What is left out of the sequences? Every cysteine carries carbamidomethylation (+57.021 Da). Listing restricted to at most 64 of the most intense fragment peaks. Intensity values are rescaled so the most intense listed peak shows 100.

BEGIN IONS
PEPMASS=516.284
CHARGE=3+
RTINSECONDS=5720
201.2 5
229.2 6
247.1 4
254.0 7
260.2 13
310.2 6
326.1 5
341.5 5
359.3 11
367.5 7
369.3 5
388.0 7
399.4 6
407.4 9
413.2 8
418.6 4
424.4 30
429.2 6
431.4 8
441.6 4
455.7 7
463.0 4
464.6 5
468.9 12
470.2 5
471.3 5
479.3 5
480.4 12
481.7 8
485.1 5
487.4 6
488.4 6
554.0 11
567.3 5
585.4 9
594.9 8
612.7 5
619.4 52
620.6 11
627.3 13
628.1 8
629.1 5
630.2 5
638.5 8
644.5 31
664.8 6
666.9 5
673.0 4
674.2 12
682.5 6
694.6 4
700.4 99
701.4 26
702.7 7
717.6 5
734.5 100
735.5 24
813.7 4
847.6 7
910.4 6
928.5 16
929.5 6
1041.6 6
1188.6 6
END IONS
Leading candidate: ISAPESDLDIFVIK
Confidence: 99%
Modified residues: none; Elemental formula: C71H115N15O23; Calculated monoisotopic mass: 1545.8290 Da; Intensity explained: 69%; Backbone bonds with an ion: 10 of 13; Source protein: Acetate kinase (ackA, Q600F0); Location: 372-385; Observed mass: 1545.830 Da
Interpreted peaks: 201.2 b2, 260.2 y2, 310.2 y5++, 359.3 y3, 369.3 b4, 407.4 b8++, 424.4 y7++, 480.4 b5-H2O, 488.4 y4-H2O, 585.4 b6, 594.9 b11++, 619.4 y5, 620.6 y5 13C, 638.5 y11++, 644.5 b12++, 674.2 y12++, 700.4 b7, 701.4 b7 13C, 734.5 y6, 735.5 y6 13C, 847.6 y7, 928.5 b9, 929.5 b9 13C, 1041.6 b10, 1188.6 b11

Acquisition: Species in the dataset: Mesomycoplasma hyopneumoniae 232 and Mycoplasma feriruminatoris. Sample conditions: strain: 232; material: cells; medium: Hayflick medium without glucose with 0.5% sodium pyruvate; time: 48 h growth. Cleavage enzyme: trypsin. Setup: LTQ Orbitrap Velos, CID. MS2 resolution: low (0.5 m/z tolerance).